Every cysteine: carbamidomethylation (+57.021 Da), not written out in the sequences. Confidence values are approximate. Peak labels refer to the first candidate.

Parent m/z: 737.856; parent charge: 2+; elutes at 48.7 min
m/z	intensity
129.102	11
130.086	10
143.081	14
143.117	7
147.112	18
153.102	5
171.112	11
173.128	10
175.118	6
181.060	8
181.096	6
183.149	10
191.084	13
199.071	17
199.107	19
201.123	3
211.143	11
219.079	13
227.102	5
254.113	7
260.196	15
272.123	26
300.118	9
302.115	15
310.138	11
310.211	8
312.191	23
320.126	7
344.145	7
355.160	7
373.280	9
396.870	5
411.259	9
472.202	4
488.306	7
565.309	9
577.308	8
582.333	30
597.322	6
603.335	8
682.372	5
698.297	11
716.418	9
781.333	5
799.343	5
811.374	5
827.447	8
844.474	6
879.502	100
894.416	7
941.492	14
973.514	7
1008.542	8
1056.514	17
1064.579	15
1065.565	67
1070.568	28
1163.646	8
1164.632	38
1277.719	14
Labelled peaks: 147.112 = y1; 260.196 = y2; 682.372 = y6; 941.492 = y9; 1056.514 = y10; 219.079 = b2; 320.126 = b3; 129.102 = y1-H2O; 130.086 = y1-NH3; 302.115 = b3-H2O; 191.084 = a2
Interpretation: SMTVDGTTFTSSIK 99%
PTMs: none
Molecular formula: C62H103N15O24S
Monoisotopic mass: 1473.7021 Da
Intensity explained: 17%
Protein: Inter-alpha-trypsin inhibitor heavy chain 2 (ITIH2, A0AAA9RW75)
Termini: one end was not made by the enzyme
Order taken from the database: S1-M2, G6-T8, F9-S12

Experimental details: Species: Bos taurus. The peptides come from proteins digested with trypsin. Measured on Q Exactive.